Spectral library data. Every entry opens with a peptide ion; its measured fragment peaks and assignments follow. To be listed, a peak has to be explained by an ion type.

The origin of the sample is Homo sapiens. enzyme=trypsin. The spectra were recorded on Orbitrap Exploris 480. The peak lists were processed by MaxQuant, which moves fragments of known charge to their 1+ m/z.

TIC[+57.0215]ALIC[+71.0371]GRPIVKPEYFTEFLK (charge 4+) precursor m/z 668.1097
```text
185.128  0.06 = int. AL
187.144  1.00 = a2
199.108  0.02 = int. PE-CO
204.080  0.16 = int. C[+57.0215]A-CO
215.139  0.15 = b2
227.102  0.04 = int. PE
232.075  0.17 = int. C[+57.0215]A
260.197  0.04 = y2
345.159  0.20 = int. IC[+57.0215]A
375.170  0.02 = b3
390.166  0.02 = int. PEY
407.266  0.03 = y3
458.244  0.02 = int. IC[+57.0215]AL
518.261  0.02 = int. KPEY
587.294  0.08 = y9^2
637.357  0.02 = y5
651.343  0.03 = y10^2
704.383  0.03 = y17^3
704.717  0.04 = y17^3 M+1
742.081  0.04 = y18^3
765.756  0.05 = y19^3
784.421  0.03 = y6
819.100  0.14 = y20^3
912.500  0.03 = y15^2
947.492  0.05 = y7
999.530  0.09 = y16^2
1056.072  0.07 = y17^2
1056.573  0.11 = y17^2 M+1
1076.530  0.03 = y8
1112.616  0.05 = y18^2
1173.582  0.15 = y9
```
Confidence: very likely

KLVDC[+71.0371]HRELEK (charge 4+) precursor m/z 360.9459
```text
225.159  0.24 = b2-NH3
258.143  0.19 = y2-H2O
276.154  0.14 = y2
356.690  0.67 = parent-NH3^4
356.940  0.54 = parent-NH3^4 M+1
400.533  0.11 = y9^3
406.226  0.31 = y6^2
439.254  0.23 = b4-NH3
484.735  0.14 = y7-NH3^2
493.248  0.30 = y7^2
550.761  1.00 = y8^2
600.295  0.78 = y9^2
```
Confidence: very likely

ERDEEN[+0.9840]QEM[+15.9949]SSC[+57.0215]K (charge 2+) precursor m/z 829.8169
```text
269.124  0.02 = b2-NH3
289.132  0.03 = y2-H2O
307.143  0.14 = y2
394.174  0.07 = y3
401.176  0.04 = b3
481.207  0.10 = y4
530.219  0.02 = b4
564.244  0.03 = y5-CH4SO
624.231  0.02 = b10-H2O^2
628.244  0.05 = y5
733.299  0.05 = y12-CH4SO^2
757.282  0.05 = y6
765.291  0.02 = y12^2
774.294  0.07 = b6
797.818  1.00 = parent-CH4SO^2
820.812  0.19 = parent-H2O^2
821.310  0.30 = parent-NH3^2
885.338  0.03 = y7
902.351  0.05 = b7
1003.392  0.04 = a8
1031.391  0.09 = b8
1114.430  0.02 = b9-CH4SO
1288.493  0.05 = b11-CH4SO
```
Confidence: very likely

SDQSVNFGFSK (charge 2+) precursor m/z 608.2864
```text
175.071  0.26 = a2
203.066  0.43 = b2
234.145  0.31 = y2
244.093  0.13 = int. DQ
331.125  0.18 = b3
381.214  0.11 = y3
400.146  0.17 = b4-H2O
418.157  0.12 = b4
438.236  0.33 = y4
498.251  0.39 = y9-H2O^2
499.214  0.08 = b5-H2O
507.256  0.12 = y9^2
585.303  0.31 = y5
599.281  0.27 = parent-H2O^2
682.320  0.08 = y6-NH3
699.346  0.75 = y6
798.414  0.47 = y7
885.446  1.00 = y8
996.478  0.23 = y9-NH3
1013.504  0.15 = y9
```
Confidence: near certain